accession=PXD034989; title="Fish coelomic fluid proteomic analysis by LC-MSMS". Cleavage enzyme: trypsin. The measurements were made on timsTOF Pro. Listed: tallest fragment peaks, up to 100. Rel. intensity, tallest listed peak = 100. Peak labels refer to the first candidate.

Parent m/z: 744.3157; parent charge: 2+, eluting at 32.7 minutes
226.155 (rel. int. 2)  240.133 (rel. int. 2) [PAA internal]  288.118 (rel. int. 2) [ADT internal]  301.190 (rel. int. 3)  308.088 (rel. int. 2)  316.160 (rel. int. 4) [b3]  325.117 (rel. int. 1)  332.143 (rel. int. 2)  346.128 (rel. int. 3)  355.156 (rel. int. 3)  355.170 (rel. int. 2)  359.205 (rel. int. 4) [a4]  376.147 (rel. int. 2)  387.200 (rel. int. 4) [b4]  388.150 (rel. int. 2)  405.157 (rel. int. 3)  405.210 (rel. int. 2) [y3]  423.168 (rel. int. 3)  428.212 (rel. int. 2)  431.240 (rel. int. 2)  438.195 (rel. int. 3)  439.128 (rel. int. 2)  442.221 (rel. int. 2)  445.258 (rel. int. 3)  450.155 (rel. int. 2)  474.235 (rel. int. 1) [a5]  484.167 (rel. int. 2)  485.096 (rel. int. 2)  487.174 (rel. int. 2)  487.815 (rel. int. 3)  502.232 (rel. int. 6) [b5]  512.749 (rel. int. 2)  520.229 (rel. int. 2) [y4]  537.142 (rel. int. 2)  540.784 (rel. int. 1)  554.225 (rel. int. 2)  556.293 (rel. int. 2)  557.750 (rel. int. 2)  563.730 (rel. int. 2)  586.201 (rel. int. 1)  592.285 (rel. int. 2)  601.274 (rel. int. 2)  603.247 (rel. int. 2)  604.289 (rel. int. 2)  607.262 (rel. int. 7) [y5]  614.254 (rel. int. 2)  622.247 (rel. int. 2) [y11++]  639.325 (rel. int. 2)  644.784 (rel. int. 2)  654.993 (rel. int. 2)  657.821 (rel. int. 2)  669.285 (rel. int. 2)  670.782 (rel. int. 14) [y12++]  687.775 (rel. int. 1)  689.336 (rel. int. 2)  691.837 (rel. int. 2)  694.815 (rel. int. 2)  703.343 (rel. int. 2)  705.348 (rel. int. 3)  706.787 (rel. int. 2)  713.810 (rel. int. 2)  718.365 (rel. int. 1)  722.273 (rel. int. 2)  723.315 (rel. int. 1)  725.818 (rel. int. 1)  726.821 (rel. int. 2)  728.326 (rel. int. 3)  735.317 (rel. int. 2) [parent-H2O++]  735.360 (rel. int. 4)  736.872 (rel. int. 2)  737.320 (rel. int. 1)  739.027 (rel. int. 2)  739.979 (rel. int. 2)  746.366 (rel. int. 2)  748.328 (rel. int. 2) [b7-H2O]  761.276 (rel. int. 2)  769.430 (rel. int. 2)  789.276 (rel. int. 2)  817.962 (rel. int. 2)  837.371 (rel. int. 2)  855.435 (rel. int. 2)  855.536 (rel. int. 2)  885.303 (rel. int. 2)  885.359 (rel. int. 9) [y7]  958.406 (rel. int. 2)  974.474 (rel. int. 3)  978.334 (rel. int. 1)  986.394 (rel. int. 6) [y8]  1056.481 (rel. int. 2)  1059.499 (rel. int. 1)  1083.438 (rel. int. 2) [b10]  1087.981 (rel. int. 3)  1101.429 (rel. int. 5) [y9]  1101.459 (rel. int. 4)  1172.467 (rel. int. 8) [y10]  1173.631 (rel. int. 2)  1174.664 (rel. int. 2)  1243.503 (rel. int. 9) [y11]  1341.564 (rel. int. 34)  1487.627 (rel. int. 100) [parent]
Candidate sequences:
#1 FPAADTYDSDETR (confidence 0.99)
PTMs: none
Elemental formula: C63H90N16O26
Calculated mass: 1486.6212 Da
Backbone bonds with an ion: 9 of 12
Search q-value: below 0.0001